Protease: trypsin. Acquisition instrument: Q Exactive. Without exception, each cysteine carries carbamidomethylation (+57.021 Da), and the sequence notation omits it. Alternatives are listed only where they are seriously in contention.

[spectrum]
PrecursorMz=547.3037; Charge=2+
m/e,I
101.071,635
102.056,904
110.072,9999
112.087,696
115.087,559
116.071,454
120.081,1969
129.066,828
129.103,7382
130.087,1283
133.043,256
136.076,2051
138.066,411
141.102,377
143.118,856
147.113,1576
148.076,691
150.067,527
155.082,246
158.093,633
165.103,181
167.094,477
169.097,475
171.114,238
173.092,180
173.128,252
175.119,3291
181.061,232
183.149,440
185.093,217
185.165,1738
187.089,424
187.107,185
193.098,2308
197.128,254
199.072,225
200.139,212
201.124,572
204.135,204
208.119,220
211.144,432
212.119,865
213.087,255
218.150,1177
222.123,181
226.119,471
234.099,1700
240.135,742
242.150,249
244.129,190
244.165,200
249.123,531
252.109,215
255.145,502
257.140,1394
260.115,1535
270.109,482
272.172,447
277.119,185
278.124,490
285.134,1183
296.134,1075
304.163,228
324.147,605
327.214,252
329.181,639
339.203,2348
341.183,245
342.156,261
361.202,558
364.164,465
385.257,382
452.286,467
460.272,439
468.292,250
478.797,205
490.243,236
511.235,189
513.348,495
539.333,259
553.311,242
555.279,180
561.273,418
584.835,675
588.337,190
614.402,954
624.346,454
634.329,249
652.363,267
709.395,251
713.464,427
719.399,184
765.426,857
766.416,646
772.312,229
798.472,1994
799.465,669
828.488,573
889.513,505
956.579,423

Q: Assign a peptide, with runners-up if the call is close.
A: GTHPLQIEAK
Chance of being right: 99%

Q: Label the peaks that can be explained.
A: y1+ at 147.113 | y2+ at 218.150 | y4+ at 460.272 | y5+ at 588.337 | y7+ at 798.472 | b3+ at 296.134 | b6+ at 634.329 | y1-H2O+ at 129.103 | y1-NH3+ at 130.087 | y2-H2O+ at 200.139 | y2-NH3+ at 201.124 | y3-H2O+ at 329.181 | b3-H2O+ at 278.124 | int. PLQ at 339.203 | int. PLQI at 452.286 | int. PLQIEA at 652.363 | imm. Q at 101.071 | imm. E at 102.056 | imm. H at 110.072

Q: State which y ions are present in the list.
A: y1, y2, y4, y5 and y7.

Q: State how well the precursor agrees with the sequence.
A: Expected m/z 547.3037; deviation +0.1 ppm.

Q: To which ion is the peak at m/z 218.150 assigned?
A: It is y2+ at m/z 218.150: the last 2 residues (AK), charge 1+.

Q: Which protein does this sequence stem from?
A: H/ACA ribonucleoprotein complex subunit 2 (NCU08951, Q1K6L4), residues 228 to 237.